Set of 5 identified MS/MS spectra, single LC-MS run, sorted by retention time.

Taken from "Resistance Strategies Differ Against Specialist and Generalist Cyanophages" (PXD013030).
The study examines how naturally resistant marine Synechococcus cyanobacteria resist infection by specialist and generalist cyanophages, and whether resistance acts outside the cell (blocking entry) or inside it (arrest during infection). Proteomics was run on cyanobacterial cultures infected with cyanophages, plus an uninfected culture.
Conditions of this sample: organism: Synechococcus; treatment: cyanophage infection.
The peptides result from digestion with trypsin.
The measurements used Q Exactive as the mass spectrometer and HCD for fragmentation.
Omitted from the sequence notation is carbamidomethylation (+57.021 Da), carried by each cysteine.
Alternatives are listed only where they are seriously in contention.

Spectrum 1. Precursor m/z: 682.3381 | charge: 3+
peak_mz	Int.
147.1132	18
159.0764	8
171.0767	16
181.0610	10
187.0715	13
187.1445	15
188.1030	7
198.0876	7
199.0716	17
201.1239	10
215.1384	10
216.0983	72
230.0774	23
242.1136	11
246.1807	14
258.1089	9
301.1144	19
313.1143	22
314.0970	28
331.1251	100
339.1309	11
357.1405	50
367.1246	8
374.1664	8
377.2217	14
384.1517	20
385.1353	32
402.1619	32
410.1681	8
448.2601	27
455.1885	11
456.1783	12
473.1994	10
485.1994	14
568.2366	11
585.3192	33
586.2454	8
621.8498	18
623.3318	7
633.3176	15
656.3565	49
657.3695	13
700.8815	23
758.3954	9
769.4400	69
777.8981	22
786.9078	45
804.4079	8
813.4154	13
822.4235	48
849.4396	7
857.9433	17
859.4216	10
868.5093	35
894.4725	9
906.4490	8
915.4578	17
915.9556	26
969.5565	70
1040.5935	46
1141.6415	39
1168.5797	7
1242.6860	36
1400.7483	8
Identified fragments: {"147.1132": "y1", "246.1807": "y2", "377.2217": "y3", "448.2601": "y4", "585.3192": "y5", "656.3565": "y6", "769.4400": "y7", "868.5093": "y8", "969.5565": "y9", "1040.5935": "y10", "1141.6415": "y11", "1242.6860": "y12", "621.8498": "y12++", "1400.7483": "y14", "700.8815": "y14++", "758.3954": "y15++", "786.9078": "y16++", "822.4235": "y17++", "857.9433": "y18++", "915.4578": "y19++", "216.0983": "b2", "331.1251": "b3", "402.1619": "b4", "473.1994": "b5", "777.8981": "y16-H2O++", "813.4154": "y17-H2O++", "906.4490": "y19-H2O++", "198.0876": "b2-H2O", "199.0716": "b2-NH3", "313.1143": "b3-H2O", "314.0970": "b3-NH3", "384.1517": "b4-H2O", "385.1353": "b4-NH3", "455.1885": "b5-H2O", "188.1030": "a2", "374.1664": "a4", "159.0764": "GT internal", "187.0715": "DA internal", "201.1239": "TV internal", "230.0774": "ND internal", "258.1089": "DAA internal", "301.1144": "NDA internal", "915.9556": "y19++ iso1"}
Assignment: TNDAAGDGTTTATVLAHAMVK (almost certain)

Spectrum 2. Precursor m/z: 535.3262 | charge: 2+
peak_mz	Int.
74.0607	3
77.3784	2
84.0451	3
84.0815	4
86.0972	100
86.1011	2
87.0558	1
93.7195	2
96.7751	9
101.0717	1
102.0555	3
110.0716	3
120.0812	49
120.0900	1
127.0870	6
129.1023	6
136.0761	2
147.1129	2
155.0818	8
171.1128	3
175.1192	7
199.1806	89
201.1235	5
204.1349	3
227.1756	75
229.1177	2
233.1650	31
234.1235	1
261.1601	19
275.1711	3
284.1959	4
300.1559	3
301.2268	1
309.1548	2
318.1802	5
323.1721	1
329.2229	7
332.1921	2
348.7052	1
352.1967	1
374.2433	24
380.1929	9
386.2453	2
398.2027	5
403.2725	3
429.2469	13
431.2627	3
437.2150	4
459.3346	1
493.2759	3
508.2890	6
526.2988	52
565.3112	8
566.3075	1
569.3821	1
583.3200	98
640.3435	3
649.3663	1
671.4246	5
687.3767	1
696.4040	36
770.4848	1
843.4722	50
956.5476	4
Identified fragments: {"147.1129": "y1", "204.1349": "y2", "275.1711": "y3", "332.1921": "y4", "429.2469": "y5", "526.2988": "y6", "583.3200": "y7", "696.4040": "y8", "348.7052": "y8++", "843.4722": "y9", "956.5476": "y10", "227.1756": "b2", "374.2433": "b3", "129.1023": "y1-H2O", "199.1806": "a2", "127.0870": "GP-CO internal", "155.0818": "GP internal", "171.1128": "LG internal", "233.1650": "LF-CO internal", "261.1601": "LF internal", "309.1548": "GPPG internal", "318.1802": "FLG internal", "323.1721": "PPGA internal", "380.1929": "PPGAG internal", "431.2627": "LFLG internal", "84.0815": "imm K-NH3", "86.0972": "imm L/I", "120.0812": "imm F"}
Assignment: LLFLGPPGAGK (highly likely) or LIFLGPPGAGK (less likely)
Mass alone cannot separate the I and L versions.

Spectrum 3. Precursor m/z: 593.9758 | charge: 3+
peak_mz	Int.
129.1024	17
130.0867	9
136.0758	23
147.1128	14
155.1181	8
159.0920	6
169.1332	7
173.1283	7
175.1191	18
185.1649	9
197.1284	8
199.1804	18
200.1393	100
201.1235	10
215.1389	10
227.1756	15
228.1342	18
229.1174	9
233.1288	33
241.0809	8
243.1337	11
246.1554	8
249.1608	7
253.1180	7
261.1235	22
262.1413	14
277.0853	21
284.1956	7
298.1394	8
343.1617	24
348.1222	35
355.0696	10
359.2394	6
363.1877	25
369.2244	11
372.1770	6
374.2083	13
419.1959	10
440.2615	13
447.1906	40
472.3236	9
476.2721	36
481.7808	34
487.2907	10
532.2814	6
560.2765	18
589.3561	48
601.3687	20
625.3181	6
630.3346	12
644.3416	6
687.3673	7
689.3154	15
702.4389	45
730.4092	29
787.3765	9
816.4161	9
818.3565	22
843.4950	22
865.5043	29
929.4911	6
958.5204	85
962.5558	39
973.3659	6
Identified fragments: {"147.1128": "y1", "262.1413": "y2", "363.1877": "y3", "476.2721": "y4", "589.3561": "y5", "702.4389": "y6", "865.5043": "y7", "962.5558": "y8", "481.7808": "y8++", "277.0853": "b2", "348.1222": "b3", "447.1906": "b4", "560.2765": "b5", "689.3154": "b6", "818.3565": "b7", "129.1024": "y1-H2O", "130.0867": "y1-NH3", "625.3181": "b6-CH4SO", "419.1959": "a4", "532.2814": "a5", "284.1956": "AVL internal", "372.1770": "LEE internal", "374.2083": "PYI internal", "487.2907": "PYIL internal", "136.0758": "imm Y"}
Assignment: M(+15.99)EAVLEEPYILLTDK (almost certain)

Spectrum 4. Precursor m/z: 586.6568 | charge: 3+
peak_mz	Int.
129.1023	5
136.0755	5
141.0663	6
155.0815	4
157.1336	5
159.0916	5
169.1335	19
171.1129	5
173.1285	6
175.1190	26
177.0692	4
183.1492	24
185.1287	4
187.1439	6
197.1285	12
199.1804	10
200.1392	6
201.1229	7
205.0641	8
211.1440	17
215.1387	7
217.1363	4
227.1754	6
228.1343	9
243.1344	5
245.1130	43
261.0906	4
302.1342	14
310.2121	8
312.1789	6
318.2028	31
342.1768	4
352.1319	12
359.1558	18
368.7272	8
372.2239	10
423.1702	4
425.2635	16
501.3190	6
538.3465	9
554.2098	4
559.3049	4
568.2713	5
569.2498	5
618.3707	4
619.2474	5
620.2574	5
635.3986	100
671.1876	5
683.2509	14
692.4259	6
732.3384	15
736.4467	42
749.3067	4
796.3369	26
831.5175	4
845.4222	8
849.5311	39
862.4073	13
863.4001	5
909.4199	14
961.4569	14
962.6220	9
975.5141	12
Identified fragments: {"175.1190": "y1", "312.1789": "y2", "425.2635": "y3", "538.3465": "y4", "635.3986": "y5", "318.2028": "y5++", "736.4467": "y6", "368.7272": "y6++", "849.5311": "y7", "962.6220": "y8", "205.0641": "b2", "352.1319": "b3", "423.1702": "b4", "554.2098": "b5", "683.2509": "b6", "796.3369": "b7", "909.4199": "b8", "618.3707": "y5-NH3", "831.5175": "y7-H2O", "141.0663": "b2-CH4SO", "732.3384": "b7-CH4SO", "845.4222": "b8-CH4SO", "177.0692": "a2", "183.1492": "PI-CO internal", "187.1439": "LT-CO internal", "197.1285": "LT-H2O internal", "199.1804": "LI-CO internal", "211.1440": "PI internal", "215.1387": "LT internal", "227.1754": "LI internal", "243.1344": "EL internal", "261.0906": "ME internal"}
Assignment: M(+15.99)GFAMELILTPIIHR (almost certain)

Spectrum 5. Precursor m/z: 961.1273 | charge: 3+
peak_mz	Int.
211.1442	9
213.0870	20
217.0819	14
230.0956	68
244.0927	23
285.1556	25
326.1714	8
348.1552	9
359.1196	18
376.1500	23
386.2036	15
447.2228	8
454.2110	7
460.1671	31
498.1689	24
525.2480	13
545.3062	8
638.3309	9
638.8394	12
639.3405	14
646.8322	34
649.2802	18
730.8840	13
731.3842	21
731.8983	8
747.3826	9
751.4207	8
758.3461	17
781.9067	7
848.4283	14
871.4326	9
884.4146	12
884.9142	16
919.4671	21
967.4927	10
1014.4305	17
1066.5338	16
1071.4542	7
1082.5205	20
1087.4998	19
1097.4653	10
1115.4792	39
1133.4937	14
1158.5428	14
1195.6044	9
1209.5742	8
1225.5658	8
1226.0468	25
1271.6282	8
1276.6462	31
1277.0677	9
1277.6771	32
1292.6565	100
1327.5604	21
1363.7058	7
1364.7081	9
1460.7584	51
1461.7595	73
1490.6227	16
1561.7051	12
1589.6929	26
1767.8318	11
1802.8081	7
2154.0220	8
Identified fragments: {"454.2110": "y3", "525.2480": "y4", "638.3309": "y5", "751.4207": "y6", "967.4927": "y8", "1082.5205": "y9", "1195.6044": "y10", "1292.6565": "y11", "646.8322": "y11++", "1014.4305": "b7", "1115.4792": "b8", "1327.5604": "b10", "1490.6227": "b11", "1589.6929": "b12", "848.4283": "y7-H2O", "1097.4653": "b8-H2O", "1561.7051": "a12", "326.1714": "PLD internal", "376.1500": "PDY internal"}
Assignment: EYRDTYWTPDYVPLDTDLLACFK (highly likely)